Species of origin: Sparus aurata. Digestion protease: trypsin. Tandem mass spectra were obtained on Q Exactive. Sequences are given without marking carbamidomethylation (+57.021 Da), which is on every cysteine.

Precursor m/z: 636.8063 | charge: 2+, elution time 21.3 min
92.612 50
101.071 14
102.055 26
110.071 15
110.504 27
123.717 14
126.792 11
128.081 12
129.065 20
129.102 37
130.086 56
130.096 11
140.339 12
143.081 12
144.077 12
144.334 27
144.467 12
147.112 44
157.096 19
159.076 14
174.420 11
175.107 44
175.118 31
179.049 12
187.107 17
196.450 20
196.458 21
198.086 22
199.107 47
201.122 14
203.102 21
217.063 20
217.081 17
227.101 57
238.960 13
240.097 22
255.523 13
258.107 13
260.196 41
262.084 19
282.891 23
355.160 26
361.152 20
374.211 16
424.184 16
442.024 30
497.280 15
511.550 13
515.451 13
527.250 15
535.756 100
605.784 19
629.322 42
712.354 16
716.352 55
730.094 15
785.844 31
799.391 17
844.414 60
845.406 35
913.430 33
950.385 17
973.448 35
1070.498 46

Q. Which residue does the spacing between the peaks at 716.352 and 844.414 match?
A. Observed difference: 128.062. Matching residue: glutamine (Q). Residue mass: 128.059.

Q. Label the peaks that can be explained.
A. 535.756 -> y9^2+; 844.414 -> y7; 716.352 -> y6; 1070.498 -> y9; 175.107 -> a2; 629.322 -> y5; 973.448 -> y8; 175.118 -> y1; 355.160 -> int PEQ; 102.055 -> E immonium; 203.102 -> b2; 101.071 -> Q immonium

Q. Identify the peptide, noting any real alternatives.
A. TTPEQSPEVER, near certain

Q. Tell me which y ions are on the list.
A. y1, y5, y6, y7, y8 and y9.

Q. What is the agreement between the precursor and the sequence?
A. Error in ppm: -1.0 (calculated m/z 636.8070).

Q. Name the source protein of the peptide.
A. BAR/IMD domain-containing adapter protein 2-like 1 (BAIAP2L1, A0A671W163), residues 247 to 257.